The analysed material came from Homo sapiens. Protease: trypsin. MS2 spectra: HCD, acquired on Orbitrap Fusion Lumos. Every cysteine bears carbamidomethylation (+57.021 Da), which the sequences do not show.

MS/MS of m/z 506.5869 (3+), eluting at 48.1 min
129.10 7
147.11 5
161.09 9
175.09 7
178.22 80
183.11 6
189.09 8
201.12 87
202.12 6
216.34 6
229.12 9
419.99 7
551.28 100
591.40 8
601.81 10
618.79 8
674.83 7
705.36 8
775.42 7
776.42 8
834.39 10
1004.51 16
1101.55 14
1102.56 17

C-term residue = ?
Lysine, symbol K.

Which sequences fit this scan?
DLSTPGLEK[GG]DSGGK (confidence 98%)

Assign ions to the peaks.
y1-H2O: 129.10
y1: 147.11
internal-ST-CO: 161.09
internal-ST: 189.09
a2: 201.12
a2 M+1: 202.12
b2: 229.12
y10++: 551.28
y11++: 601.81
y6: 705.36
y7: 834.39
y9: 1004.51
y10: 1101.55

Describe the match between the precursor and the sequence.
The expected m/z is 506.5862, making the error +1.3 ppm.

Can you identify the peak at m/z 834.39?
For m/z 834.39, the assignment is y7: the last 7 residues (EKDSGGK), charge 1+.

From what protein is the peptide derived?
Microtubule-associated protein 1B (MAP1B, P46821), residues 1850 to 1863.

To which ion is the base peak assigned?
The peak at m/z 551.28 is the ion y10++, which here means the last 10 residues (PGLEKDSGGK), charge 2+.